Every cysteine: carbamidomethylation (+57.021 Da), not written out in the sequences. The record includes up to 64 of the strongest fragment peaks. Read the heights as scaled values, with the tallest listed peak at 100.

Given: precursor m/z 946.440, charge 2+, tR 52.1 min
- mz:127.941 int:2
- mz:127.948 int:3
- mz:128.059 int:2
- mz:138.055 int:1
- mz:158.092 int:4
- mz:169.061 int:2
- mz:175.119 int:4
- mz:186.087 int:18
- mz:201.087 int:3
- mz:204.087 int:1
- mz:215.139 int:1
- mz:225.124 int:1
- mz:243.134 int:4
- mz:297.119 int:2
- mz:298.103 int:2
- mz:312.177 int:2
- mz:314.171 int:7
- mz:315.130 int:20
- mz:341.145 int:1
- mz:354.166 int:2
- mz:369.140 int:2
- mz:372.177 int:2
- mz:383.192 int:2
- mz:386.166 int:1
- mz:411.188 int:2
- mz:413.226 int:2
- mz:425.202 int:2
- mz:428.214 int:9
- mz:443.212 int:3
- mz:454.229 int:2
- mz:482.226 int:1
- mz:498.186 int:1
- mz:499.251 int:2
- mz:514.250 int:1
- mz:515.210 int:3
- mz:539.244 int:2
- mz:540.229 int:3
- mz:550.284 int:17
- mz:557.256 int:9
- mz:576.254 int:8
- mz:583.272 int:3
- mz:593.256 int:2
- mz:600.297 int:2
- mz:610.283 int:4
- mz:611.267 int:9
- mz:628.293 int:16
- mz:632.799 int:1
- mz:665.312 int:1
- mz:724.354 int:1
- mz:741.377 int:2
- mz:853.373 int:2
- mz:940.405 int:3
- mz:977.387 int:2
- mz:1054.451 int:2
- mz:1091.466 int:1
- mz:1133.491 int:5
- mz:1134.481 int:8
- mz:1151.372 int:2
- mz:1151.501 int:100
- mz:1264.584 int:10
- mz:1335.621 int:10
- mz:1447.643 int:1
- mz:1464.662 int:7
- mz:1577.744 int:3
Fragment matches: y10 (1151.50), b3 (315.13), b2 (186.09), y4 (550.28), b6 (628.29), y12 (1335.62), y11 (1264.58), b5 (557.26), b4 (428.21), b6-NH3 (611.27), y10-NH3 (1134.48), y10(2+) (576.25), int AEL (314.17), y13 (1464.66), y10-H2O (1133.49), y1 (175.12), a2 (158.09), int EL (243.13), b6-H2O (610.28), int AELE (443.21), b5-NH3 (540.23), y8 (940.41), y14 (1577.74), int AE (201.09), y7 (853.37), b7 (741.38), b3-NH3 (298.10), a6 (600.30), y2 (312.18), y9 (1054.45), b5-H2O (539.24), b2-NH3 (169.06), b4-NH3 (411.19), int ELE-H2O (354.17), y3 (413.23), int ELE (372.18), b3-H2O (297.12), b7-NH3 (724.35), int EL-H2O (225.12), y13-NH3 (1447.64), int EL-CO (215.14), y11(2+) (632.80), y5 (665.31)
Call: NAELEAIPNSGMDHTHR
Match confidence: 0.99
Also possible: n/a
Mods: none
Formula: C77H122N26O28S
Cleavages seen: 14 of 16
Protein's organism: Bos taurus

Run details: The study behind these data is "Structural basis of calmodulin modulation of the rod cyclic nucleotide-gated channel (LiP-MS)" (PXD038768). The sample originates from Bos taurus. Sample details: material: rod outer segment membranes. The digesting enzyme was trypsin. Recorded with HCD fragmentation (instrument: Orbitrap Exploris 480).